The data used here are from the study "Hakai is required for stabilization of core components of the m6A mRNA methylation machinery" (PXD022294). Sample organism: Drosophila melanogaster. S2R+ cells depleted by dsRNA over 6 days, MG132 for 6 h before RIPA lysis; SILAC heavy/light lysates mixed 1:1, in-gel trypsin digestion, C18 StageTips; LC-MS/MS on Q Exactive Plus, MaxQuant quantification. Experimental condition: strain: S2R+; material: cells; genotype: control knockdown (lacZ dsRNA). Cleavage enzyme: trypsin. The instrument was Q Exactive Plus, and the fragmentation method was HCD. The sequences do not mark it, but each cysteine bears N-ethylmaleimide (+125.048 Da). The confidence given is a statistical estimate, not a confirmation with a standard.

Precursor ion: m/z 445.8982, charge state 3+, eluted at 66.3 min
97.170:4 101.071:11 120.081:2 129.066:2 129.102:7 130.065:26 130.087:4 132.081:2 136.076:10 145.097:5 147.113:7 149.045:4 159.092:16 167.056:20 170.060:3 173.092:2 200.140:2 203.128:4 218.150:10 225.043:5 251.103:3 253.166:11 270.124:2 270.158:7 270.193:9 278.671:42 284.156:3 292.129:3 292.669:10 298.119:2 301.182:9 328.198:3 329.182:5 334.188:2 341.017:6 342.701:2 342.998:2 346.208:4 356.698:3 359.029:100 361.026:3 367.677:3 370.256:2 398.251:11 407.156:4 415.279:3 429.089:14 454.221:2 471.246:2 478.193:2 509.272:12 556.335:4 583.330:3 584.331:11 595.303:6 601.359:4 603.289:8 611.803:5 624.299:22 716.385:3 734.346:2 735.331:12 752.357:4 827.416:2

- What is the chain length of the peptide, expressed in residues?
  10 residues long.

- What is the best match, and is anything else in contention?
  LRQWQDYQAK
Confidence in the match: secure, 99%

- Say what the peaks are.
  imm Q = 101.071, y_1-H2O+ = 129.102, y_1-NH3+ = 130.087, imm Y = 136.076, y_1+ = 147.113, imm W = 159.092, y_2-H2O+ = 200.140, y_2+ = 218.150, b_2-NH3+ = 253.166, b_2+ = 270.193, b_4-NH3++ = 284.156, b_4++ = 292.669, y_3-H2O+ = 328.198, y_3-NH3+ = 329.182, y_3+ = 346.208, b_5++ = 356.698, y_6-H2O++ = 367.677, a_3+ = 370.256, b_3+ = 398.251, int(QDY) = 407.156, int(RQW) = 471.246, int(DYQA) = 478.193, y_4+ = 509.272, a_4+ = 556.335, b_4+ = 584.331, y_9-NH3++ = 603.289, y_9++ = 611.803, y_5+ = 624.299, y_6-H2O+ = 734.346, y_6-NH3+ = 735.331, y_6+ = 752.357, b_6+ = 827.416